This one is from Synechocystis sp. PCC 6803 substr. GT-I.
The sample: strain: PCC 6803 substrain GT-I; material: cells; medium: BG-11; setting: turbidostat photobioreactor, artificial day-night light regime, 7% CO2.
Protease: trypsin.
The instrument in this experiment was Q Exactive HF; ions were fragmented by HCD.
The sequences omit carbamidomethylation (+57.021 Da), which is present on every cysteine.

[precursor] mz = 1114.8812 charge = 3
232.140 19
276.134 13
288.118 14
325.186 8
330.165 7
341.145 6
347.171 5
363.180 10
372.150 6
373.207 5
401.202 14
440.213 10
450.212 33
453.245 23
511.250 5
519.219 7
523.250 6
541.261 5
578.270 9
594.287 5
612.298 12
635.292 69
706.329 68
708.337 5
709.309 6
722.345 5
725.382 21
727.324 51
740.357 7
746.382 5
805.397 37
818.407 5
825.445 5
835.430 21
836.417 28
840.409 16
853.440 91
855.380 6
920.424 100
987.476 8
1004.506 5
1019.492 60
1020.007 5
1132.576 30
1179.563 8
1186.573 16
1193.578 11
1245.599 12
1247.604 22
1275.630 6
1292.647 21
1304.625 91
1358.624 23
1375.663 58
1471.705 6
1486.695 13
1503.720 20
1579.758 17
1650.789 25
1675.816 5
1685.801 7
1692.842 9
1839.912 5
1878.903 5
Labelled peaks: 232.140 [y2], 363.180 [y3], 450.212 [y4], 578.270 [y5], 635.292 [y6], 706.329 [y7], 805.397 [y8], 920.424 [y9], 1019.492 [y10], 1132.576 [y11], 1247.604 [y12], 1304.625 [y13], 1375.663 [y14], 1503.720 [y15], 1650.789 [y16], 1878.903 [y18], 1245.599 [y25(2+)], 1471.705 [y29(2+)], 330.165 [b3], 401.202 [b4], 612.298 [b6], 725.382 [b7], 853.440 [b8], 1193.578 [b12], 1292.647 [b13], 1579.758 [b16], 1692.842 [b17], 1839.912 [b18], 1358.624 [y14-NH3], 1486.695 [y15-NH3], 594.287 [b6-H2O], 835.430 [b8-H2O], 836.417 [b8-NH3], 1275.630 [b13-NH3], 1675.816 [b17-NH3], 373.207 [a4], 825.445 [a8], 276.134 [int. FQ], 288.118 [int. TDA], 325.186 [int. PNL], 341.145 [int. PGDA], 347.171 [int. FQA], 372.150 [int. QAGD], 440.213 [int. PGDAV], 453.245 [int. PNLQ], 541.261 [int. PGDAVT]
Interpretation: LTDAPNLQPGDAVTADIFQAGDLVDVAGQSMGR
ID confidence: 99%
PTMs: none | Formula: C142H228N40O51S | Bond coverage: 24 of 32 | Source protein: Large ribosomal subunit protein uL3 (rplC, P73320) | Residues: 86-118 | Taxon: Synechocystis sp. | Order not shown by the fragments: L1-D3, P5-N6, P9-A12, T14-A15, G32-R33